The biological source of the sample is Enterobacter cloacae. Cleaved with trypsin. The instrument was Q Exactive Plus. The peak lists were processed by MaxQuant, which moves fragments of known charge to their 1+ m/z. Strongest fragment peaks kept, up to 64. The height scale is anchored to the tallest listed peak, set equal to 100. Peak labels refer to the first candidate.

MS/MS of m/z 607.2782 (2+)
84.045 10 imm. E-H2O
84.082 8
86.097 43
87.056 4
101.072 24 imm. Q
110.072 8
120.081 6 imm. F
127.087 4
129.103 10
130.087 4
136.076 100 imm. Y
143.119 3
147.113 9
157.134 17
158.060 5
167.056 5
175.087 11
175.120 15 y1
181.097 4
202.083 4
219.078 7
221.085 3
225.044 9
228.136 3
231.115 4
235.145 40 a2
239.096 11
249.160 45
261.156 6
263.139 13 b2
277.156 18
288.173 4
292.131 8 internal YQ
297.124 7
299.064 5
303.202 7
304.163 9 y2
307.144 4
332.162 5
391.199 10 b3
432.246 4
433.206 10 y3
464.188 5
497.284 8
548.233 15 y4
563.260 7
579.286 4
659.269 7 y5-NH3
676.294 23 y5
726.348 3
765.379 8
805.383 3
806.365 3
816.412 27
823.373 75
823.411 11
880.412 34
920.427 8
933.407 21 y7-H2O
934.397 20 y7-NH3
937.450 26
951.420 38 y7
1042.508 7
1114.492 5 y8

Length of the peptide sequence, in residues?
Residue count: 9.

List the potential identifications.
VYQFQDEER
Confidence in the match: 99%

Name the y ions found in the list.
y1, y2, y3, y4, y5, y7 and y8.